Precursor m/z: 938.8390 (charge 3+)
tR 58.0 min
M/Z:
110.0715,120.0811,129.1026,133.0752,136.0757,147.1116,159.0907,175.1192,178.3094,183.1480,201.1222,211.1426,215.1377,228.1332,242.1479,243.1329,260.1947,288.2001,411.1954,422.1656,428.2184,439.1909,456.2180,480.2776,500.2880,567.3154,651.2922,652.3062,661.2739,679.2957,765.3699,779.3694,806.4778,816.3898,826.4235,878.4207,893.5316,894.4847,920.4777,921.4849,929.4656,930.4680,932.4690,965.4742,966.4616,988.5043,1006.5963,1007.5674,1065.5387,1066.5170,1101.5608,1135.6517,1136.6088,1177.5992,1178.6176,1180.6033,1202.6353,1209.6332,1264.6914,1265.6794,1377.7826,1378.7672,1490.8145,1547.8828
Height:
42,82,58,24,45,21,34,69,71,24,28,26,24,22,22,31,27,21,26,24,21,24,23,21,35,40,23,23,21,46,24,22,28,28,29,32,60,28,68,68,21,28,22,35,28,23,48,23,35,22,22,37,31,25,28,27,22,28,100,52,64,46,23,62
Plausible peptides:
1) GGNNLAAELEANLGLIEEISGYLK(+57.02)IR, probability 35%
2) something unlisted, probability 65%
Measured neutral mass: 2813.495 Da
Annotation:
136.0757 Imm-Y
175.1192 y1
288.2001 y2
439.1909 b5-17
456.2180 b5
806.4778 y6
893.5316 y7
1006.5963 y8
1135.6517 y9
1264.6914 y10
1377.7826 y11
1547.8828 y13

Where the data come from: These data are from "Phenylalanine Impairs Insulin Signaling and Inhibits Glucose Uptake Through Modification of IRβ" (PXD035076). Species of origin: Homo sapiens. Digestion enzyme: trypsin. Tandem mass spectra were obtained on Orbitrap Fusion Lumos by means of HCD fragmentation.